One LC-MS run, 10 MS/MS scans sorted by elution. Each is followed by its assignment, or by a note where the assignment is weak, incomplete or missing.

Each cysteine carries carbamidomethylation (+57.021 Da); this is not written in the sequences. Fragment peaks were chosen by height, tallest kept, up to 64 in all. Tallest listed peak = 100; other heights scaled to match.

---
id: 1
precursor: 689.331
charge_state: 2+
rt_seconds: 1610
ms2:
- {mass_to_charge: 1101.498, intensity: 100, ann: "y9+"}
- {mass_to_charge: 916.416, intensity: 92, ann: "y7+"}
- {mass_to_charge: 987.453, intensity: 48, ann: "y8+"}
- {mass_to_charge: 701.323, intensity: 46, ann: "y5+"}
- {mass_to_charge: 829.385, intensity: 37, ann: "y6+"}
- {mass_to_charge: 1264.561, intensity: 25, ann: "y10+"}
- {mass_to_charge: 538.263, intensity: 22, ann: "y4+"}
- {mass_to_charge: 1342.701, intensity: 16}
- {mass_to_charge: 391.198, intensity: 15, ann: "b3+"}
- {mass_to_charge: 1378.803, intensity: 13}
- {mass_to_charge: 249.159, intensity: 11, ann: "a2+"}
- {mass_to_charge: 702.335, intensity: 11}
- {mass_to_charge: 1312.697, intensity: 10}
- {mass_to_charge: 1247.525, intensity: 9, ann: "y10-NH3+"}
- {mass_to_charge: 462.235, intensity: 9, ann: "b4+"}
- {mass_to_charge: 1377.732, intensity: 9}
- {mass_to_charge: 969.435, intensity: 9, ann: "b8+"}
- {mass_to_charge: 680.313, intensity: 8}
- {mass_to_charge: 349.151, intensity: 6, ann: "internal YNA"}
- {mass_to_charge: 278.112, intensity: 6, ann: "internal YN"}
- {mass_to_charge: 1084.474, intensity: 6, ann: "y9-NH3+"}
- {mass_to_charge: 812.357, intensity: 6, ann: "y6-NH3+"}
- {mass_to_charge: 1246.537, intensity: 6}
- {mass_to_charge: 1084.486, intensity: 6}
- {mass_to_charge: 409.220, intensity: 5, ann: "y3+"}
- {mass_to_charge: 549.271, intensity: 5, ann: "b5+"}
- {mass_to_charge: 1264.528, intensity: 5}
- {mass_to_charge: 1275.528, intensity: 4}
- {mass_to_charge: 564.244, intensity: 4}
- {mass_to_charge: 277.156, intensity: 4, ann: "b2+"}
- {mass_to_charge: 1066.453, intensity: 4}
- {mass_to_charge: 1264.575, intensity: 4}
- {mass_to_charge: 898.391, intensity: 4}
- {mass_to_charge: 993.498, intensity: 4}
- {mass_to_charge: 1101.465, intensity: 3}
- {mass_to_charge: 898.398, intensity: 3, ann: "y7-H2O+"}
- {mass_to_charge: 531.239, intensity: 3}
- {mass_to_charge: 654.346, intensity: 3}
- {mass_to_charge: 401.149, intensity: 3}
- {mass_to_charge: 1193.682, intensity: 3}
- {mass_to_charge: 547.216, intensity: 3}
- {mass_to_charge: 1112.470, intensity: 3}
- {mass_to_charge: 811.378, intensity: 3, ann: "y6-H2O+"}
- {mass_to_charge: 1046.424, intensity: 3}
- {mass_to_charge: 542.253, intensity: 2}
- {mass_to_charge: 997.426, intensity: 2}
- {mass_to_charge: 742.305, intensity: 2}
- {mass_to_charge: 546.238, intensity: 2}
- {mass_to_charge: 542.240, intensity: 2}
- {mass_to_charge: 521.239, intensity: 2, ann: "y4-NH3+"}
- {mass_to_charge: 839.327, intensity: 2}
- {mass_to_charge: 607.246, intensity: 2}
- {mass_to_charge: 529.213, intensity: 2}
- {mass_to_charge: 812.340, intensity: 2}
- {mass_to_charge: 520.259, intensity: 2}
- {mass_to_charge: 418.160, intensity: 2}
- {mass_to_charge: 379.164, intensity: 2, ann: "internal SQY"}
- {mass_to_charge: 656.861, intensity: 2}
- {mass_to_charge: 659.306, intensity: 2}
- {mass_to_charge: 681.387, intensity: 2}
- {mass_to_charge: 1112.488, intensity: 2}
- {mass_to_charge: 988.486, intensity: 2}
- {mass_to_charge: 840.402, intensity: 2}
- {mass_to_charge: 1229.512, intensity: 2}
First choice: IYNASQYEYAR 0.99

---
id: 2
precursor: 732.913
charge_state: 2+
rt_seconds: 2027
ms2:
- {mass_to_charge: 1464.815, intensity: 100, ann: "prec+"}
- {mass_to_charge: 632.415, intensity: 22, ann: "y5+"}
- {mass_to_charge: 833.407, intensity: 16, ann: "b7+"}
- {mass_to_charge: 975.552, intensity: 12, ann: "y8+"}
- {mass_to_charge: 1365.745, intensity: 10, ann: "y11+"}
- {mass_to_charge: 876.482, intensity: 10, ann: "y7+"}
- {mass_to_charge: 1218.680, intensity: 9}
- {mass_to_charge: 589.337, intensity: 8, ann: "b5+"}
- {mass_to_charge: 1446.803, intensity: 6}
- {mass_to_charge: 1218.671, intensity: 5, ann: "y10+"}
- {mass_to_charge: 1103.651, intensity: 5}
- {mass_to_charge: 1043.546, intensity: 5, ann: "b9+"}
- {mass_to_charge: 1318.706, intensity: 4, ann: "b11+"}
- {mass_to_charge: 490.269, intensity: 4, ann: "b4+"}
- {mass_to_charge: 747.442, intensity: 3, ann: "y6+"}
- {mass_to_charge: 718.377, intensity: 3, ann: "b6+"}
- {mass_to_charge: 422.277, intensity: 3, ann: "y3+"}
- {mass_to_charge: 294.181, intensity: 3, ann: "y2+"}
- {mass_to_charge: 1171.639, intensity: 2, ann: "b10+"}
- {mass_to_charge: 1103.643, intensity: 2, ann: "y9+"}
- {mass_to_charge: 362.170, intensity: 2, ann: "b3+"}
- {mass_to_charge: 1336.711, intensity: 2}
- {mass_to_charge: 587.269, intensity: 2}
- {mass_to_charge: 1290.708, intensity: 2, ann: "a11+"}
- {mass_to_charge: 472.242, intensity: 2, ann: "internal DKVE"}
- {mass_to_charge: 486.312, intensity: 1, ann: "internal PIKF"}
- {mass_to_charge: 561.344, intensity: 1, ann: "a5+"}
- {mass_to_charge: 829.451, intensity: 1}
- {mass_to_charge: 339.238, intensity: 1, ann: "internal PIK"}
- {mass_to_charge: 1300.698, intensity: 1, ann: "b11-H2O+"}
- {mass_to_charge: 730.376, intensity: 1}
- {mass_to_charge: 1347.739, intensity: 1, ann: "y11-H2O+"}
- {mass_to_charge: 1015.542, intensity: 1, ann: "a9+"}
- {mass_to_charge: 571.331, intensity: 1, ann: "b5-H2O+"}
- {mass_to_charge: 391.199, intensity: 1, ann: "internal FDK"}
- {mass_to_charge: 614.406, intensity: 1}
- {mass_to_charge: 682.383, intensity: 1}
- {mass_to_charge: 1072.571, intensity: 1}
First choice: VFDKVEDPIKFK 0.99

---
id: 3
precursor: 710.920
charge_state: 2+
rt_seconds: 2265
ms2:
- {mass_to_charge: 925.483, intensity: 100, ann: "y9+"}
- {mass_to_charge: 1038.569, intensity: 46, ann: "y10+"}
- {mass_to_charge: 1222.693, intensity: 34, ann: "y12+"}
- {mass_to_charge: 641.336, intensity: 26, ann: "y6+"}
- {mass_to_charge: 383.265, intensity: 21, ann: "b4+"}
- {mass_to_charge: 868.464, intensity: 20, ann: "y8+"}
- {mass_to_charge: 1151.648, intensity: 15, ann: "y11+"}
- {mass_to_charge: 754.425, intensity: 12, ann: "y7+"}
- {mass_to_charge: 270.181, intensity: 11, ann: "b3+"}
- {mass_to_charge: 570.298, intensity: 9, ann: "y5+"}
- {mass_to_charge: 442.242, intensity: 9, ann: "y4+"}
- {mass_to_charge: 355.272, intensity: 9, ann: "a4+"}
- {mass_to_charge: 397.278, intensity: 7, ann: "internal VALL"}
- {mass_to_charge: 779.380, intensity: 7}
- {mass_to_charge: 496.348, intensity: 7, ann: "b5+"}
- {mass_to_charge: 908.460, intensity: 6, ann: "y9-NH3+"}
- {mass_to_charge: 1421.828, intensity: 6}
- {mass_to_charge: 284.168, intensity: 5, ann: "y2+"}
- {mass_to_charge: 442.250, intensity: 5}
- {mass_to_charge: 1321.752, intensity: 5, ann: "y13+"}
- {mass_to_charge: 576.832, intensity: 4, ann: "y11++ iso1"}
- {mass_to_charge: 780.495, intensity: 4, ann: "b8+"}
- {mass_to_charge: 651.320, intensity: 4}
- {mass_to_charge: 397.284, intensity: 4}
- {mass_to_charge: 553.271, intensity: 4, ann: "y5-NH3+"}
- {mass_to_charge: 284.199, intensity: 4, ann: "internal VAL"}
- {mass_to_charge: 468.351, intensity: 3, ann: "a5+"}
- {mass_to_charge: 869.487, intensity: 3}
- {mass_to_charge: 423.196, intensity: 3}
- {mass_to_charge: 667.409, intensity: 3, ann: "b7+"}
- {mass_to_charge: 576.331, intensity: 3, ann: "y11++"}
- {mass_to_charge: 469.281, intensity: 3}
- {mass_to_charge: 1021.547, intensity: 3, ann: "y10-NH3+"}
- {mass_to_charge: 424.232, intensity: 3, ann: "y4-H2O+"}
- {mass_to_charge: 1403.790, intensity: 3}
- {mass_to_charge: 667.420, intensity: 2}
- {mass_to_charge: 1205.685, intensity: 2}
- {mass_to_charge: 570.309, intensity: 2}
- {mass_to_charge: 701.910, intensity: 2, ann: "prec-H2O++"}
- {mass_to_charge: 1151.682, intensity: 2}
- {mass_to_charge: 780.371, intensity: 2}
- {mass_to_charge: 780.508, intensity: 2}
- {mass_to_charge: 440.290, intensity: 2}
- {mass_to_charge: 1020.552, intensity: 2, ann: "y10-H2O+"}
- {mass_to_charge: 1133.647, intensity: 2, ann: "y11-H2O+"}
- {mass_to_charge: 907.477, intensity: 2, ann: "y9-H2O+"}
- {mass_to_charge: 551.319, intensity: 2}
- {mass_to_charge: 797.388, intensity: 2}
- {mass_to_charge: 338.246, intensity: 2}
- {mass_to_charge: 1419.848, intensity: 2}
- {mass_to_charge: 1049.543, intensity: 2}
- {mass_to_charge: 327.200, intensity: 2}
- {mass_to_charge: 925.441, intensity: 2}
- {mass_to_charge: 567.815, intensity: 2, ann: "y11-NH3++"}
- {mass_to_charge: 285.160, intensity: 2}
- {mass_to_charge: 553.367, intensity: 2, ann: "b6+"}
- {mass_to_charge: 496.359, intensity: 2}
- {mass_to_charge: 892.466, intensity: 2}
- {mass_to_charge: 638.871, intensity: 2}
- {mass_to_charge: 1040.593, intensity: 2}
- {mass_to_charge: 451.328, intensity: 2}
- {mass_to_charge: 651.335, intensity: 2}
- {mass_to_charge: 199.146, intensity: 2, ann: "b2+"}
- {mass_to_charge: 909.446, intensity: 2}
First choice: VVALLGNIAQSAHK 0.99

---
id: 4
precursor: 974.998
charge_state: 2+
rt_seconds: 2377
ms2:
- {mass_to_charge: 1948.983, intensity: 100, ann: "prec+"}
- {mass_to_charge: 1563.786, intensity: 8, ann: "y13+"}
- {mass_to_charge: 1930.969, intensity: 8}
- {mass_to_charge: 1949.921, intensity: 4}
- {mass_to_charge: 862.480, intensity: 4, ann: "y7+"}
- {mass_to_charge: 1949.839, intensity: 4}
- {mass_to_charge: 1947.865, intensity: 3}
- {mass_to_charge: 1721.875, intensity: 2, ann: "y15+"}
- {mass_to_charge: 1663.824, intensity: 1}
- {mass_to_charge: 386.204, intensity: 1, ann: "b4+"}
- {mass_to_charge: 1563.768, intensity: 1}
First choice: LNGTPNEFVDSRPFLDK 0.60

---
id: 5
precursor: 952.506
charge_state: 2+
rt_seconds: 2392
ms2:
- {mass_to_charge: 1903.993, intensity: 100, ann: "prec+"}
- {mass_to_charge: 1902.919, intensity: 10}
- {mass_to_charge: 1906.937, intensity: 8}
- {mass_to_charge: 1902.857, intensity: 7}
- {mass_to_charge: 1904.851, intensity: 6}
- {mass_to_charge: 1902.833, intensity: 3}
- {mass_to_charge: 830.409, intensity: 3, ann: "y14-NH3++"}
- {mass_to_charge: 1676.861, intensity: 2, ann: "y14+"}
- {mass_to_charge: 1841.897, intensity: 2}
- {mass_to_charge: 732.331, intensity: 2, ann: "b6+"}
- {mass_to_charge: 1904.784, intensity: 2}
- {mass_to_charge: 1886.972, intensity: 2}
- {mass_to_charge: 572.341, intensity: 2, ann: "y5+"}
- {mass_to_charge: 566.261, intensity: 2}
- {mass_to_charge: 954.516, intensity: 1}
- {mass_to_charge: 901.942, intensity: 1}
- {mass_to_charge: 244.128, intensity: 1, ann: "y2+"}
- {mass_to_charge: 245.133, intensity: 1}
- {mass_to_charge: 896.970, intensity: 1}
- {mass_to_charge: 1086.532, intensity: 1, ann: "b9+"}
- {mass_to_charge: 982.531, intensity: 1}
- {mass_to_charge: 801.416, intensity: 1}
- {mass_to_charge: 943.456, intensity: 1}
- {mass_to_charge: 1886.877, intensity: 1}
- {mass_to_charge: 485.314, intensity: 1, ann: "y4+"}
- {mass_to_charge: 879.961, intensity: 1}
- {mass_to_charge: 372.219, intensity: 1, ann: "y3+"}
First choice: LNFNENPKEFVSIKPQ 0.90

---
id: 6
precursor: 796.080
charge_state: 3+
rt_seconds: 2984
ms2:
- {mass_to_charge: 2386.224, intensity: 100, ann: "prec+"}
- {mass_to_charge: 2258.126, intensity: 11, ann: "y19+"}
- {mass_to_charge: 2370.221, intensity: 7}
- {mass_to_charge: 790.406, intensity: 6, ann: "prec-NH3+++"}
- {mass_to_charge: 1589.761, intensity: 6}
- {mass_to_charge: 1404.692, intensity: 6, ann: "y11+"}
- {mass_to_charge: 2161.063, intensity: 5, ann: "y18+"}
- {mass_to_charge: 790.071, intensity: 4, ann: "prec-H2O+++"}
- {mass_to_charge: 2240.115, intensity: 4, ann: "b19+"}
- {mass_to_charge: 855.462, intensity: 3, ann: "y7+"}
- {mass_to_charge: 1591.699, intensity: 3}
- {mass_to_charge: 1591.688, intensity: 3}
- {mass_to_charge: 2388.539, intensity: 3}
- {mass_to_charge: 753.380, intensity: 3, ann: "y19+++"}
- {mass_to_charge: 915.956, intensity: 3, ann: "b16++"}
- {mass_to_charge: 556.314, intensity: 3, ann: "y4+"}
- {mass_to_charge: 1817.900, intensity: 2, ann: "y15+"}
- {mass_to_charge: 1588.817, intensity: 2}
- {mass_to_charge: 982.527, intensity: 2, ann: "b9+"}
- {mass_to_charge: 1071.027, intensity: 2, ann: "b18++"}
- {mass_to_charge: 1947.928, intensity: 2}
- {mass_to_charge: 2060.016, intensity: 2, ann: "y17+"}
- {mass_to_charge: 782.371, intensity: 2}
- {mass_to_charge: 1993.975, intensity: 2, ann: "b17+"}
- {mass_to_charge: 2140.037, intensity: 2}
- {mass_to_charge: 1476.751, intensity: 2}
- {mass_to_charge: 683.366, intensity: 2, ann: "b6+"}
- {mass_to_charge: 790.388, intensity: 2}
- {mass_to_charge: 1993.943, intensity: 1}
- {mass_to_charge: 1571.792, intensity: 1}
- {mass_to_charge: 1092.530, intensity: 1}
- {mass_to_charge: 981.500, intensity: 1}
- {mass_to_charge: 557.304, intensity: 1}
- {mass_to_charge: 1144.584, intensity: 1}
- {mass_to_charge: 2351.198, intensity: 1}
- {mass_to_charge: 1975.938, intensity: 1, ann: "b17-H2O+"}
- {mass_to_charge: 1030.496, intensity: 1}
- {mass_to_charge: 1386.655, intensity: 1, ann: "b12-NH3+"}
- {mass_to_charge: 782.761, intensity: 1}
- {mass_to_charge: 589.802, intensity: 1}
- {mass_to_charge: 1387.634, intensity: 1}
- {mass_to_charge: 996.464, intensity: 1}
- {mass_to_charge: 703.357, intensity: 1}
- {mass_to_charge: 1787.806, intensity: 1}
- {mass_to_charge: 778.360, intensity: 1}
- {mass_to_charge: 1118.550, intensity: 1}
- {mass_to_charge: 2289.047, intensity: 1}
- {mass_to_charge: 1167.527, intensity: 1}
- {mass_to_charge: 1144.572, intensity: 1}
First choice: KPTIENIADYEEKGLEYFVK 0.99

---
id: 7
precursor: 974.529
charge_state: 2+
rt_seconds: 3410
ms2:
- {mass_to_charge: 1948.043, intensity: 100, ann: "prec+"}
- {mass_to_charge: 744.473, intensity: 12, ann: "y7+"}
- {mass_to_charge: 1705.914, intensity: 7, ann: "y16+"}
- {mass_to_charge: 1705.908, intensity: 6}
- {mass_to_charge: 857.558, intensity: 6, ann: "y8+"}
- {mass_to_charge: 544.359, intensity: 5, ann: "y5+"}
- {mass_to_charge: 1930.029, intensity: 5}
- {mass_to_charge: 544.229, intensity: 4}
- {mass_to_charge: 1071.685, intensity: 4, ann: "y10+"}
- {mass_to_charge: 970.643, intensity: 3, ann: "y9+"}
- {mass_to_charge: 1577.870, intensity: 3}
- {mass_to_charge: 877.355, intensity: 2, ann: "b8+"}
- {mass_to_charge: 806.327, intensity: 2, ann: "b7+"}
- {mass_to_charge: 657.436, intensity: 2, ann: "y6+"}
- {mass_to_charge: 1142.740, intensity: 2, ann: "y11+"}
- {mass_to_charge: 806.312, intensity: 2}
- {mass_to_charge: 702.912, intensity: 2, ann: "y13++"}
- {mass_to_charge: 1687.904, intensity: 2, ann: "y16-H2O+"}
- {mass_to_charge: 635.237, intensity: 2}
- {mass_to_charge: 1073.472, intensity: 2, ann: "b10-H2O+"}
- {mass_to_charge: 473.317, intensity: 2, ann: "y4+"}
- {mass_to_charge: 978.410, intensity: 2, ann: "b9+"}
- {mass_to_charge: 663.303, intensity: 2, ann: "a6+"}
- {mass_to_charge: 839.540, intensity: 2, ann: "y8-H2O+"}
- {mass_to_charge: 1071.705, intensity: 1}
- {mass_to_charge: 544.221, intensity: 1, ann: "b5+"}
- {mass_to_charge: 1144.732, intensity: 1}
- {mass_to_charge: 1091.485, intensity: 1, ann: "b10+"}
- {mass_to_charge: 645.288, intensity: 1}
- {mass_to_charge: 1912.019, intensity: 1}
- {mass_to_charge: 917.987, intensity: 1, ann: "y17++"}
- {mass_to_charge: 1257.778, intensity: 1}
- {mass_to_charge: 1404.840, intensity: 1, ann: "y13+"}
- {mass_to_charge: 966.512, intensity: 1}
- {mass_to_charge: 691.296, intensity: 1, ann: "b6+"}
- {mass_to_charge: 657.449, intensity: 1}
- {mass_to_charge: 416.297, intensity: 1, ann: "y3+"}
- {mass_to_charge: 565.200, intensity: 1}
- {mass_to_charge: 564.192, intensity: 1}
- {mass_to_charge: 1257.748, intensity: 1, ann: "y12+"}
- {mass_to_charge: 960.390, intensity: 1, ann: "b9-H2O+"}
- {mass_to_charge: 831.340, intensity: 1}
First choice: LEEGDFDATILSLAGIKR 0.99

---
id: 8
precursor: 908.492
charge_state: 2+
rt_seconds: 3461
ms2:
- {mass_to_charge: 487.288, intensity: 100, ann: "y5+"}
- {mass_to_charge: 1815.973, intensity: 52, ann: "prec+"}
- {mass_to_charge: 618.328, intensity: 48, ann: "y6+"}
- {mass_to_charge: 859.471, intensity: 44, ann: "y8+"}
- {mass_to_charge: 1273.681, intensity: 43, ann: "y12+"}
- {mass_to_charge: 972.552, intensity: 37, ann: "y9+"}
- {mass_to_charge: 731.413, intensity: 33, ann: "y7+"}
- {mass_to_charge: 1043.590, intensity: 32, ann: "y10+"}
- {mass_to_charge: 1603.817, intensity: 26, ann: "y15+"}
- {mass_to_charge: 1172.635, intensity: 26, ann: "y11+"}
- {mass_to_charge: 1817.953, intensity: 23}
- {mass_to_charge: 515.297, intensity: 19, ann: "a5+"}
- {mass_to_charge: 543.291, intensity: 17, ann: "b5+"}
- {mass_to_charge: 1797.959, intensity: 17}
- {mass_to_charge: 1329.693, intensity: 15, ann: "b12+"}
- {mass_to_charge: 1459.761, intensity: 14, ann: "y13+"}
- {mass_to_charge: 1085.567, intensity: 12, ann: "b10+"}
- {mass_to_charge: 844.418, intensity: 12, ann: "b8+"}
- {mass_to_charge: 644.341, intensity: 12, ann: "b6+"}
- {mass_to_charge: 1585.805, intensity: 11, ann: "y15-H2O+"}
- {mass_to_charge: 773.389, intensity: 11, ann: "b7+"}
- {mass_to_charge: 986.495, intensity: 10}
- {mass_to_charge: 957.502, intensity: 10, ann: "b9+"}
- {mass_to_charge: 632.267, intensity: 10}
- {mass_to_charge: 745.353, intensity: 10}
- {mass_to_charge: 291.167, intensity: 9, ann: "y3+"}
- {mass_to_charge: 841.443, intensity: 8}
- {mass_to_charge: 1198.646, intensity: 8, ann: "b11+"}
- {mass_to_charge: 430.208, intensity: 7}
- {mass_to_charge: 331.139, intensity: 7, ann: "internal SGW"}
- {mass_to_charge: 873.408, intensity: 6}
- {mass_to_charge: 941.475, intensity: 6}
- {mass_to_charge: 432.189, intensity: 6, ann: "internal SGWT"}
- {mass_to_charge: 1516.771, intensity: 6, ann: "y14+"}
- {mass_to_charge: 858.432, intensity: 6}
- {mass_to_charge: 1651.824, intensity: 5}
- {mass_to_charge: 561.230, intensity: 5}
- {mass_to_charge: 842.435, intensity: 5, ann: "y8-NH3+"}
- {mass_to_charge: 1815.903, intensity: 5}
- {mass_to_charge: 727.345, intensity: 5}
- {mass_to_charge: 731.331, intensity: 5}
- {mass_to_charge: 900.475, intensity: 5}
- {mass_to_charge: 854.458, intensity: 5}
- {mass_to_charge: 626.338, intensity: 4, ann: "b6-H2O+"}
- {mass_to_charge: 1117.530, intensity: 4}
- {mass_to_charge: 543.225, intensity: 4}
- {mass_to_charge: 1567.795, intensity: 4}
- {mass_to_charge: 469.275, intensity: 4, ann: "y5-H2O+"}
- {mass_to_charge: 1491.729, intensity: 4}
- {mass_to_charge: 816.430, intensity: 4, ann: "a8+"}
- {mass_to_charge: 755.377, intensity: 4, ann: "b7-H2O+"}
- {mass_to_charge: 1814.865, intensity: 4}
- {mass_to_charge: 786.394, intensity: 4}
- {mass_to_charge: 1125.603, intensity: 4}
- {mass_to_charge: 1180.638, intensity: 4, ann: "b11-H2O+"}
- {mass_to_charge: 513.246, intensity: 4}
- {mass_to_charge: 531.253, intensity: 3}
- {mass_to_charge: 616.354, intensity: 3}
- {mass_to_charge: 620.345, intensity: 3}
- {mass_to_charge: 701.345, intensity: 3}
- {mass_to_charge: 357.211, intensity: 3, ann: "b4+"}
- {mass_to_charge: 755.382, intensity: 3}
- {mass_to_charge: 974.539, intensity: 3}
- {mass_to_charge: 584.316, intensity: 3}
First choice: VISGWTEALQLMPVGSK 0.99

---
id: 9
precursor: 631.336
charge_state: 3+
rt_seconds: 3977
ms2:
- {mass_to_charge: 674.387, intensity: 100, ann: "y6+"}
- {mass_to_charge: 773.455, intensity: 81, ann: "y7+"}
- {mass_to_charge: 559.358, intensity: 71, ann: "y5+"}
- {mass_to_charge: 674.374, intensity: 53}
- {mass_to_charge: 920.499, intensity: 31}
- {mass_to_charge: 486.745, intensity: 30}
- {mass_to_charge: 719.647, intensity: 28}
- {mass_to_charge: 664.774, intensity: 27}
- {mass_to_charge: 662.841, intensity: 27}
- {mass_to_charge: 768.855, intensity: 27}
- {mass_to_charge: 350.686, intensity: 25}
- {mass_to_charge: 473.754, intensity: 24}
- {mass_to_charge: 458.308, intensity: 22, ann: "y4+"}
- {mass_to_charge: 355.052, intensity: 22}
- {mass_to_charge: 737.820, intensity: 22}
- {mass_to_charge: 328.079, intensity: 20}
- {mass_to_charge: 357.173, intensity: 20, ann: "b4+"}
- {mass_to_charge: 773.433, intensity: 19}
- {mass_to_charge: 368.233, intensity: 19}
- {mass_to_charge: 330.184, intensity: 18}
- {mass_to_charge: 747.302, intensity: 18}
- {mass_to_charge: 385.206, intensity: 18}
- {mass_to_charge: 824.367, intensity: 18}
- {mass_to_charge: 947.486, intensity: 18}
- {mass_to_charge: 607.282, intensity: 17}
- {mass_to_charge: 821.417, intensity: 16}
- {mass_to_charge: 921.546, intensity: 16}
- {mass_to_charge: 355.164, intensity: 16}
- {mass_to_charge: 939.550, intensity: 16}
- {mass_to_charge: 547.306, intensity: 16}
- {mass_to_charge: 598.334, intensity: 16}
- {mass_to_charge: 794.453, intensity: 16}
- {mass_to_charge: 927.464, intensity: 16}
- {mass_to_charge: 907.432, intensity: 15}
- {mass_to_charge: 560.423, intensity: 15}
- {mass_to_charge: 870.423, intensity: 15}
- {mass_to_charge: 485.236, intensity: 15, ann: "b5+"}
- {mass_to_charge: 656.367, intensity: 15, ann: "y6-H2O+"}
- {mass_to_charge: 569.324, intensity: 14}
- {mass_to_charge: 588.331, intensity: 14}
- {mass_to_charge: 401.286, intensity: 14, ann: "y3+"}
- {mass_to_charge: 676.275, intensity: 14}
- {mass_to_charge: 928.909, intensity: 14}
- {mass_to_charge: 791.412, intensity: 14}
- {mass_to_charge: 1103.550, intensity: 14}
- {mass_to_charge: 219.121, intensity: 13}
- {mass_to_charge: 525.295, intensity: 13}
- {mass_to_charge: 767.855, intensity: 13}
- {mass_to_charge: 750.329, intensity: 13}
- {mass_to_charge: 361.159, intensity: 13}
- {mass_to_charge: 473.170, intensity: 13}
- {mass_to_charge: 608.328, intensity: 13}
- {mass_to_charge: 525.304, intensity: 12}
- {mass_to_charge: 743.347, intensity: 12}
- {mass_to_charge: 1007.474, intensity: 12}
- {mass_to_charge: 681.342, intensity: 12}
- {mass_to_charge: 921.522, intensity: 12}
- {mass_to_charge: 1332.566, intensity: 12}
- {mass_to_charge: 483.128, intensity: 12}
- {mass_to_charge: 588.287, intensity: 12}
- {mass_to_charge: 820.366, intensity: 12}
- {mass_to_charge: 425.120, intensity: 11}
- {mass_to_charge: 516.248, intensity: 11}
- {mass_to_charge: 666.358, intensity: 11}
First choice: AIGDQLTCIFVDTGLLR 0.90

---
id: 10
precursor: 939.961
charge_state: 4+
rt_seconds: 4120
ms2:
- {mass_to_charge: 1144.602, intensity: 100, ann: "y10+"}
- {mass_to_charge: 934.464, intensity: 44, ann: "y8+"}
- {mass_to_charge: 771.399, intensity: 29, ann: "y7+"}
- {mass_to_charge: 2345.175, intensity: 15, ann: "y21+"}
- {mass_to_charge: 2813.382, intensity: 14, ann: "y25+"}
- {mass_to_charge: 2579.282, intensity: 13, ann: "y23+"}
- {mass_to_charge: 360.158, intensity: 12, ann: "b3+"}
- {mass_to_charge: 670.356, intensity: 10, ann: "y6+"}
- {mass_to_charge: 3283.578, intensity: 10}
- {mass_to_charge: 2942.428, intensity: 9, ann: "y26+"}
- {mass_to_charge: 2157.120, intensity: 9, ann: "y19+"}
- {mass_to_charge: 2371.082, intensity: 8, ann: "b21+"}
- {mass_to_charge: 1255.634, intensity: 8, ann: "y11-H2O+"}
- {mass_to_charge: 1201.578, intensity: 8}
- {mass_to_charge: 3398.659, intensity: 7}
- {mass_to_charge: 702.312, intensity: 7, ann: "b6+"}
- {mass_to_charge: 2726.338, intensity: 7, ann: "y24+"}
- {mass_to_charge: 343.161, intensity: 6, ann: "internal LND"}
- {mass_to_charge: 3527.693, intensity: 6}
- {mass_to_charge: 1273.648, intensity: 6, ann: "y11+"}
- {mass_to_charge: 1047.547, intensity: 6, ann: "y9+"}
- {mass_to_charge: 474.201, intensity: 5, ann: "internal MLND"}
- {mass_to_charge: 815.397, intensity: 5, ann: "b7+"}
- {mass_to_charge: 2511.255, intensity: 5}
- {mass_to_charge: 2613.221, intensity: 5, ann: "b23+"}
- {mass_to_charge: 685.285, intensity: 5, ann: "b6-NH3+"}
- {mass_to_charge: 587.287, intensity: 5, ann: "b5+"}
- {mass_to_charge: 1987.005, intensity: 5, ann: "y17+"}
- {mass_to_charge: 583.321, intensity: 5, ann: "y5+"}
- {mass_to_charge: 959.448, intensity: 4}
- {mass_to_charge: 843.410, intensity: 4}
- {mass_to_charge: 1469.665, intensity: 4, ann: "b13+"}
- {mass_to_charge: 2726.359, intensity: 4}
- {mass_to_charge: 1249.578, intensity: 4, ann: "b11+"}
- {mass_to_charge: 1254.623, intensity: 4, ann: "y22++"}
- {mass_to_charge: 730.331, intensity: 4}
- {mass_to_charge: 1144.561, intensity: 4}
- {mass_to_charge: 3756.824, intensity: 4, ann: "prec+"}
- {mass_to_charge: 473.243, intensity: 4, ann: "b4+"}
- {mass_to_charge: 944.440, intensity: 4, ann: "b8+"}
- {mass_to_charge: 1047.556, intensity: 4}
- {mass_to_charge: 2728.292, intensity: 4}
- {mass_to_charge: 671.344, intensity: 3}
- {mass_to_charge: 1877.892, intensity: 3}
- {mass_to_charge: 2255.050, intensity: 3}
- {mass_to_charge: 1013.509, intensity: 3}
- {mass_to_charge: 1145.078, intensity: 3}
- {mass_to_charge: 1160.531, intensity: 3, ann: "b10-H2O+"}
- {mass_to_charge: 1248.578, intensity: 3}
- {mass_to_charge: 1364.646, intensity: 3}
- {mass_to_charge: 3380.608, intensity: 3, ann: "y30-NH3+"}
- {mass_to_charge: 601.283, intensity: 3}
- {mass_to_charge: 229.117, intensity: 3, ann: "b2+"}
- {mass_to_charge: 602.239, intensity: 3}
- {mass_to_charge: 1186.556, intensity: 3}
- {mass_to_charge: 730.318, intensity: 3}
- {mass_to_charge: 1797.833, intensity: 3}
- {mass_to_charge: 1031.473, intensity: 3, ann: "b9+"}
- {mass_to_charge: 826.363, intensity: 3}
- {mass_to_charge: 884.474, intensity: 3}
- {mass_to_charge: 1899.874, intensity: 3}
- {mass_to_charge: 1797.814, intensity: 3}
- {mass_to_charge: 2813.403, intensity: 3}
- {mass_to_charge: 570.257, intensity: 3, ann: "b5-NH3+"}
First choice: VEMLNDLESFAYGMGLLKDEDLEPIYTSGHLEK 0.99

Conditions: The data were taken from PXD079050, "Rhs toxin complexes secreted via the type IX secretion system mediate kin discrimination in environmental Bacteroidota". The sample was obtained from Chryseobacterium nematophagum. The study asks how Rhs toxin complexes (RtnA, RtnB, RtnC) of Chryseobacterium nematophagum are secreted and whether secretion depends on the type IX secretion system. Culture supernatant proteins (secretomes) from wild type and a T9SS mutant were compared by label-free proteomics, three replicates each. Sample conditions: material: culture supernatant (secreted proteins); time: overnight culture; extract: TCA precipitation. Digested with trypsin. Measured on timsTOF HT.